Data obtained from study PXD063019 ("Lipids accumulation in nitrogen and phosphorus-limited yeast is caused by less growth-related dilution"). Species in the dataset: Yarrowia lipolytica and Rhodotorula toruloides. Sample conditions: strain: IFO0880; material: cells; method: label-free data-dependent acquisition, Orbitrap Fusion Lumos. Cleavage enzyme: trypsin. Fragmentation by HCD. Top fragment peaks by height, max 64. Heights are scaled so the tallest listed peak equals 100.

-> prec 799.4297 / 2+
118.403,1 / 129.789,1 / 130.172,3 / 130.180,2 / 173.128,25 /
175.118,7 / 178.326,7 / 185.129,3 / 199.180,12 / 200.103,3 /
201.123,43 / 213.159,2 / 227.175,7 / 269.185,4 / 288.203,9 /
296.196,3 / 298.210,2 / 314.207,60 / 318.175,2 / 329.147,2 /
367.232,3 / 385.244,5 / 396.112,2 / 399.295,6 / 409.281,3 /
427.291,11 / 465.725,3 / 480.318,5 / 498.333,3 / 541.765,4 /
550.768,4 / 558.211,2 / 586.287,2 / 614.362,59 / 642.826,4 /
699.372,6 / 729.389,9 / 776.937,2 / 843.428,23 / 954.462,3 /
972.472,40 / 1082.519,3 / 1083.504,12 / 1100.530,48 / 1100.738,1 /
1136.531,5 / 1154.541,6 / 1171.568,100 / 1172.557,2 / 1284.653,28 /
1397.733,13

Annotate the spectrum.
175.118 [y1 +R] | 288.203 [y2 +L] | 614.362 [y5 +PTQ] | 729.389 [y6 +D] | 843.428 [y7 +N] | 972.472 [y8 +E] | 1100.530 [y9 +Q] | 550.768 [y9²⁺] | 1171.568 [y10 +A] | 586.287 [y10²⁺] | 1284.653 [y11 +I] | 642.826 [y11²⁺] | 1397.733 [y12 +L] | 699.372 [y12²⁺] | 201.123 [b2 +TV] | 314.207 [b3 +L] | 427.291 [b4 +I] | 498.333 [b5 +A] | 954.462 [y8-H2O] | 1082.519 [y9-H2O] | 1083.504 [y9-NH3] | 541.765 [y9-H2O²⁺] | 1154.541 [y10-NH3] | 296.196 [b3-H2O] | 409.281 [b4-H2O] | 480.318 [b5-H2O] | 173.128 [a2] | 399.295 [a4] | 185.129 [int(IA)] | 199.180 [int(LI-CO)] | 200.103 [int(AQ)] | 213.159 [int(VL)] | 227.175 [int(LI)] | 298.210 [int(LIA)] | 329.147 [int(AQE)]

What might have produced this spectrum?
TVLIAQENDPTQLR (confidence 99%)

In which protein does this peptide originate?
RHTO0S04e05754g1_1 (RHTO0S_04e05754g, A0A061API3, Rhodotorula toruloides), residues 691 to 704 (other genes whose proteins hold it: 1).

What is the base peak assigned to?
Identity of m/z 1171.568: y10 - the last 10 residues (AQENDPTQLR), charge 1+.

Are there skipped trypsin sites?
None.